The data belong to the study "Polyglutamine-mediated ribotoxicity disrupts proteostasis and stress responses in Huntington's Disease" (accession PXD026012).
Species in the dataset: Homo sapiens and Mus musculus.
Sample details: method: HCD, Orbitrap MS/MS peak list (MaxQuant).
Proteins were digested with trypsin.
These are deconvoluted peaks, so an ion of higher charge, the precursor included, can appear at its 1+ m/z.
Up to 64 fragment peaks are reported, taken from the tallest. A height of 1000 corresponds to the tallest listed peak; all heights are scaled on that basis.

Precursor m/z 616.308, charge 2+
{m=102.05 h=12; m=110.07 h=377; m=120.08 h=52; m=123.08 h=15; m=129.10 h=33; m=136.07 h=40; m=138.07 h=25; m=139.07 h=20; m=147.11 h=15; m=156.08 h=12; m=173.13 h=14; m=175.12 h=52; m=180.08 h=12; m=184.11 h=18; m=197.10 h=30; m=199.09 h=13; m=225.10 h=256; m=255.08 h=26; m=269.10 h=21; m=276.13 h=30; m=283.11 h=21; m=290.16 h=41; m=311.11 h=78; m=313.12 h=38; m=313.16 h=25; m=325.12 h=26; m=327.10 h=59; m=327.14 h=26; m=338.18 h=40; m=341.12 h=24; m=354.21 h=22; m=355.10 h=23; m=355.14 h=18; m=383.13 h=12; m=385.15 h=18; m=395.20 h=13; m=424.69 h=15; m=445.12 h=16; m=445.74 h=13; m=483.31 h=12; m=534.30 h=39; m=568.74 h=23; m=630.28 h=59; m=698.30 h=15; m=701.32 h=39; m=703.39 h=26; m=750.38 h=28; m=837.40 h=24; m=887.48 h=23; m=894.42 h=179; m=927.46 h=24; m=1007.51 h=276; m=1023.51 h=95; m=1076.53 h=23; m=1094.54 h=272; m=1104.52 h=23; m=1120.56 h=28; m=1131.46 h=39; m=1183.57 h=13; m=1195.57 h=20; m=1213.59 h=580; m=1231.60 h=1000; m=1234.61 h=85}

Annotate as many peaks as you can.
imm E (102.05); imm H (110.07); imm Y (136.07); y1 (175.12); a2 (197.10); b2 (225.10); b6-H2O^2 (276.13); b3 (338.18); y3-NH3 (354.21); b4 (395.20); y4 (534.30); b7 (698.30); y6 (750.38); y7 (837.40); y8 (894.42); y9 (1007.51); y10-H2O (1076.53); y10 (1094.54); prec (1231.60)

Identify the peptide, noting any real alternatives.
#1 HSLGSSEYPVR [0.99]

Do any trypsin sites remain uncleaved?
Missed cleavages: none.